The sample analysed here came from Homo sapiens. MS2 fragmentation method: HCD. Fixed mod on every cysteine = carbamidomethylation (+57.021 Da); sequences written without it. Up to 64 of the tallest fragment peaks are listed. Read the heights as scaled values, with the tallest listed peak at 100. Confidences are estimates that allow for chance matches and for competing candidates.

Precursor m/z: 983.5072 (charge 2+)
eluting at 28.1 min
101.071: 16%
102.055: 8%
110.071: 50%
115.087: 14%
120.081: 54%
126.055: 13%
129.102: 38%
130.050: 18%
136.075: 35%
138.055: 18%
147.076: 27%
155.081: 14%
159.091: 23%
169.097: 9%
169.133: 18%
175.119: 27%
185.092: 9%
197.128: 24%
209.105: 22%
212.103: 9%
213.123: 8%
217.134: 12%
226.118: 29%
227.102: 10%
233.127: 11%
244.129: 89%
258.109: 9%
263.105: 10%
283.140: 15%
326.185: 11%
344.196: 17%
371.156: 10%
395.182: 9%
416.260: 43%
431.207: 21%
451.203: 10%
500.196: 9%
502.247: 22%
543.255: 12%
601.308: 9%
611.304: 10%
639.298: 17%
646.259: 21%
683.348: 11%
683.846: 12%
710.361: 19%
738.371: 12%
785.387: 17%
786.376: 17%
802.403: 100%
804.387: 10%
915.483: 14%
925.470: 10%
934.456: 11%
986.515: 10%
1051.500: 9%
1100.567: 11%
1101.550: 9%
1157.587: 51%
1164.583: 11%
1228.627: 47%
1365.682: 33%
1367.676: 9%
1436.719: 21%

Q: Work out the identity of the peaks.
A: imm. Q 101.071, imm. H 110.071, imm. F 120.081, imm. W 159.091, a2 169.133, y1 175.119, int PS 185.092, b2 197.128, int AH 209.105, b3-H2O 326.185, b3 344.196, int WAH 395.182, y3 416.260, int PFW 431.207, int PFWA 502.247, b5 601.308, int PFWAH 639.298, y13^2+ 683.348, y13^2+ iso1 683.846, y14-NH3^2+ 710.361, b6 738.371, y7-NH3 785.387, y7 802.403, y8 915.483, y9 986.515, b10 1051.500, y10 1100.567, y11 1157.587, b11 1164.583, y12 1228.627, y13 1365.682, y14 1436.719

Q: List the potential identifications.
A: VPFWAHAGNAIPSSDQIR [near certain]

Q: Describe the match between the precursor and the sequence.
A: The computed m/z is 983.5001; the error is therefore +7.2 ppm.

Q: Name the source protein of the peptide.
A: Protein ERGIC-53 (LMAN1, P49257), residues 64 to 81.